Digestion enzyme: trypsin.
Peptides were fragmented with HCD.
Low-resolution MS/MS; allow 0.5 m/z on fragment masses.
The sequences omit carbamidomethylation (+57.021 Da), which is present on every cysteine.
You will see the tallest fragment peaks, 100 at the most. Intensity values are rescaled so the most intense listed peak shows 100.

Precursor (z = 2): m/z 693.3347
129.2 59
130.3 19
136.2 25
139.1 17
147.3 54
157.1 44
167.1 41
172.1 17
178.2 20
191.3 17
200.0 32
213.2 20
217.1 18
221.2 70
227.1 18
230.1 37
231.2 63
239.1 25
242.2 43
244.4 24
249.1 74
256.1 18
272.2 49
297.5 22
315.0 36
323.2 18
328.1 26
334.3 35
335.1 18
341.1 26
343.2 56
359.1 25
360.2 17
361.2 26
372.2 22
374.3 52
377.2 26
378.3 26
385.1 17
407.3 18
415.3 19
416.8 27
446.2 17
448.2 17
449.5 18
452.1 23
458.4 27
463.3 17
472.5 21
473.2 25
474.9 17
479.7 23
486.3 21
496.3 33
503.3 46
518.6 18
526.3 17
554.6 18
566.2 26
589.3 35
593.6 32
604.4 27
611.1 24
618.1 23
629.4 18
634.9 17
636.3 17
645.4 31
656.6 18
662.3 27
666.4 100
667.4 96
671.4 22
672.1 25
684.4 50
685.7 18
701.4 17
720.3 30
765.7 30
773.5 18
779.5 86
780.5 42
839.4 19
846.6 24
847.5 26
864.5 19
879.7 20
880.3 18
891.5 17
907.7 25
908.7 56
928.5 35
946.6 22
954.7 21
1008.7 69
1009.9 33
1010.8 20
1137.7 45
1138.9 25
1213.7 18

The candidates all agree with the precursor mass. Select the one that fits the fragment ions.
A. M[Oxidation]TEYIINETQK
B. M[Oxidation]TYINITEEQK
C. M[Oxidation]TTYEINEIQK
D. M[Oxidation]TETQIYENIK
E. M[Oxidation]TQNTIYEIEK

Best fit: D
Looking at matched b and y ions, we get 6 for A, 4 for B, 4 for C, 11 for D and 8 for E.

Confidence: 99%
What each peak is:
mz,ion
666.4,y5
779.5,y6
249.1,b2
221.2,a2
1008.7,y8
231.2,b2-H2O
129.2,y1-H2O
147.3,y1
374.3,y3
684.4,parent-H2O++
503.3,y4
1137.7,y9
242.2,y2-H2O
780.5,y6 M+1
589.3,b5-H2O
1009.9,y8 M+1
720.3,b6
378.3,b3
136.2,imm. Y
486.3,y4-NH3